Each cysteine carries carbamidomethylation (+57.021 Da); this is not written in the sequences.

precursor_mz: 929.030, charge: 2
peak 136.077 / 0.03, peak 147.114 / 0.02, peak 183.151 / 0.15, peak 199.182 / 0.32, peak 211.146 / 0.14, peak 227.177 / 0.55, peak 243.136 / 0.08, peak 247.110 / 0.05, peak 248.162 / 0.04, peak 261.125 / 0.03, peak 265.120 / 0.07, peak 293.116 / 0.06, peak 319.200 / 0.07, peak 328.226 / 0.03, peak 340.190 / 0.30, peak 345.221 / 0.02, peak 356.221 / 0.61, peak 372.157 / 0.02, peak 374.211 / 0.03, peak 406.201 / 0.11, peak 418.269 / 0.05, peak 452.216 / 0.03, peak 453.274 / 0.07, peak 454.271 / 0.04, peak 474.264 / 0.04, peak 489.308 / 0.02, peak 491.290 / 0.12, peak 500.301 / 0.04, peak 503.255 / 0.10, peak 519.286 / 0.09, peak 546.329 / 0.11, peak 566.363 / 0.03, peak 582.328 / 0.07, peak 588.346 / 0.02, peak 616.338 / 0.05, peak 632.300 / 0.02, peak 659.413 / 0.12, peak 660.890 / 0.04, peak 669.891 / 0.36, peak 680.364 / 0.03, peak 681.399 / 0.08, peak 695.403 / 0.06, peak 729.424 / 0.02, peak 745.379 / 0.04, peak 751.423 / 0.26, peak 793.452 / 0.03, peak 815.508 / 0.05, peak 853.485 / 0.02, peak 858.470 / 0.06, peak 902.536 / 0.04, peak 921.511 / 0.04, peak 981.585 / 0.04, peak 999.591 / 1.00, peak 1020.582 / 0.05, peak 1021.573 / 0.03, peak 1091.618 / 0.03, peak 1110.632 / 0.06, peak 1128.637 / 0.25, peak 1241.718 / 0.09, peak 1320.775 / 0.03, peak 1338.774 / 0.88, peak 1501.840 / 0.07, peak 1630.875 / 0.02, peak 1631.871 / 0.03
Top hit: ILEYPIEPSGVLGAVATK (prob. 0.99)
Modifications: none
Chemical formula: C86H141N19O26
Theoretical neutral mass: 1856.0295 Da
Bonds covered: 15 of 17
Organism: Homo sapiens
Ion assignments:
peak 136.077 / 0.03 (immonium Y), peak 147.114 / 0.02 (y1), peak 183.151 / 0.15 (internal-PI-28), peak 199.182 / 0.32 (a2), peak 211.146 / 0.14 (internal-PI), peak 227.177 / 0.55 (b2), peak 243.136 / 0.08 (internal-LE), peak 247.110 / 0.05 (unassigned), peak 248.162 / 0.04 (y2), peak 261.125 / 0.03 (internal-YP), peak 265.120 / 0.07 (internal-EY-28), peak 293.116 / 0.06 (internal-EY), peak 319.200 / 0.07 (y3), peak 328.226 / 0.03 (a3), peak 340.190 / 0.30 (internal-PIE), peak 345.221 / 0.02 (unassigned), peak 356.221 / 0.61 (b3), peak 372.157 / 0.02 (unassigned), peak 374.211 / 0.03 (internal-YPI), peak 406.201 / 0.11 (internal-LEY), peak 418.269 / 0.05 (y4), peak 452.216 / 0.03 (unassigned), peak 453.274 / 0.07 (unassigned), peak 454.271 / 0.04 (internal-PSGVL), peak 474.264 / 0.04 (unassigned), peak 489.308 / 0.02 (y5), peak 491.290 / 0.12 (y11-18^2), peak 500.301 / 0.04 (y11^2), peak 503.255 / 0.10 (internal-LEYP), peak 519.286 / 0.09 (b4), peak 546.329 / 0.11 (y6), peak 566.363 / 0.03 (unassigned), peak 582.328 / 0.07 (unassigned), peak 588.346 / 0.02 (a5), peak 616.338 / 0.05 (b5), peak 632.300 / 0.02 (unassigned), peak 659.413 / 0.12 (y7), peak 660.890 / 0.04 (y14-18^2), peak 669.891 / 0.36 (y14^2), peak 680.364 / 0.03 (unassigned), peak 681.399 / 0.08 (unassigned), peak 695.403 / 0.06 (unassigned), peak 729.424 / 0.02 (b6), peak 745.379 / 0.04 (unassigned), peak 751.423 / 0.26 (y15^2), peak 793.452 / 0.03 (unassigned), peak 815.508 / 0.05 (y9), peak 853.485 / 0.02 (unassigned), peak 858.470 / 0.06 (b7), peak 902.536 / 0.04 (y10), peak 921.511 / 0.04 (unassigned), peak 981.585 / 0.04 (y11-18), peak 999.591 / 1.00 (y11), peak 1020.582 / 0.05 (unassigned), peak 1021.573 / 0.03 (unassigned), peak 1091.618 / 0.03 (unassigned), peak 1110.632 / 0.06 (y12-18), peak 1128.637 / 0.25 (y12), peak 1241.718 / 0.09 (y13), peak 1320.775 / 0.03 (y14-18), peak 1338.774 / 0.88 (y14), peak 1501.840 / 0.07 (y15), peak 1630.875 / 0.02 (y16), peak 1631.871 / 0.03 (y16 M+1)

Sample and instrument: The biological material was derived from Homo sapiens. Fragmentation mode: HCD.